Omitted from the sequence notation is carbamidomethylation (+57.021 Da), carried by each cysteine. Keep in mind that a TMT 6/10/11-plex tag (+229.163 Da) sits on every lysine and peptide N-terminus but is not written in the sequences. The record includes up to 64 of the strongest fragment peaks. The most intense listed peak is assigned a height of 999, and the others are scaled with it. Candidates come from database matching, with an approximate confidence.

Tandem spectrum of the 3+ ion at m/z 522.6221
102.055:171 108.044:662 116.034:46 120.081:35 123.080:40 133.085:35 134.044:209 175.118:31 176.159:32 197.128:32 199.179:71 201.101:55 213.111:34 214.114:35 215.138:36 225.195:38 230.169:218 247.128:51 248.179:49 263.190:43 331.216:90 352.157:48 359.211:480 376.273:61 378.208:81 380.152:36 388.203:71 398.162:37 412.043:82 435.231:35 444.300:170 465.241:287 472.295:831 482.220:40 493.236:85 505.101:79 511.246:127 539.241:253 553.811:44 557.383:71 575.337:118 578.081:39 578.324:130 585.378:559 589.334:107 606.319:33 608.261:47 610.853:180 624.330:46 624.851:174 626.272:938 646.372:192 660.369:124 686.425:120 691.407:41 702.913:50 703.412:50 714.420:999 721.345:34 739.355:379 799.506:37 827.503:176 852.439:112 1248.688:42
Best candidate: none found

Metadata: The sample was obtained from Mus musculus. Conditions of this sample: material: CD4+ T cell blasts; extract: streptavidin affinity purification; mixed: p110δ-AviTag vs control pull-down, unstimulated vs TCR-stimulated. The proteins were cleaved with trypsin. How were the spectra acquired? On Q Exactive Plus, using HCD.